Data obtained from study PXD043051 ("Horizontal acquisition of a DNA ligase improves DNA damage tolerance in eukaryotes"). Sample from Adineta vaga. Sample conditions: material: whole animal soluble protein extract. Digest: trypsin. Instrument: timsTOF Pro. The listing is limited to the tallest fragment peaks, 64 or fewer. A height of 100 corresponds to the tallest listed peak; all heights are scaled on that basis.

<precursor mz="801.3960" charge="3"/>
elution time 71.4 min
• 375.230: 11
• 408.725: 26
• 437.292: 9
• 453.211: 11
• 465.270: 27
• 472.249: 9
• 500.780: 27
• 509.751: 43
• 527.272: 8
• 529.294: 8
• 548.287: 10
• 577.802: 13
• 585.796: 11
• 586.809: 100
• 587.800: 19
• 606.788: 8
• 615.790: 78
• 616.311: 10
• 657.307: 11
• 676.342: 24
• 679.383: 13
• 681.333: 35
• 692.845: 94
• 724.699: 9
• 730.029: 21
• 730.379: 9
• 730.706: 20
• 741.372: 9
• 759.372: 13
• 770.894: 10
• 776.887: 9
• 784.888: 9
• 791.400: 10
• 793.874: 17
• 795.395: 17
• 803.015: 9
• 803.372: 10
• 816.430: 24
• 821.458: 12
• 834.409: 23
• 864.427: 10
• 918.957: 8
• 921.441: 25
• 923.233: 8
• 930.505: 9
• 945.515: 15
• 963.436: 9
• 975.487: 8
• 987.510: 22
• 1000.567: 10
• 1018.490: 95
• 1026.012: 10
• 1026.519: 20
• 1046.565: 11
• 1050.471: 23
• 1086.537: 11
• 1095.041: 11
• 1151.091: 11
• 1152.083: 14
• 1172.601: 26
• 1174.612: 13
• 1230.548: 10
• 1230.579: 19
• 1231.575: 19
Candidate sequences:
* DVHTIIHLAGDPDPSGTWDS[Formyl]LK (prob. 80%)
Interpreted peaks: 375.230: y3, 676.342: y5, 834.409: y7, 921.441: y8, 1018.490: y9, 509.751: y9^2+, 1230.579: y11, 615.790: y11^2+, 793.874: y15^2+, 918.957: y17^2+, 975.487: y18^2+, 1026.012: y19^2+, 730.029: y20^3+, 453.211: b4, 679.383: b6, 816.430: b7, 408.725: b7^2+, 465.270: b8^2+, 1000.567: b9, 500.780: b9^2+, 529.294: b10^2+, 1172.601: b11, 586.809: b11^2+, 692.845: b13^2+, 741.372: b14^2+, 784.888: b15^2+, 472.249: y4-H2O, 759.372: y6-H2O, 606.788: y11-H2O^2+, 548.287: b5-H2O, 577.802: b11-H2O^2+, 795.395: p-H2O^3+, 1026.519: y19^2+ isotope, 1231.575: y11 isotope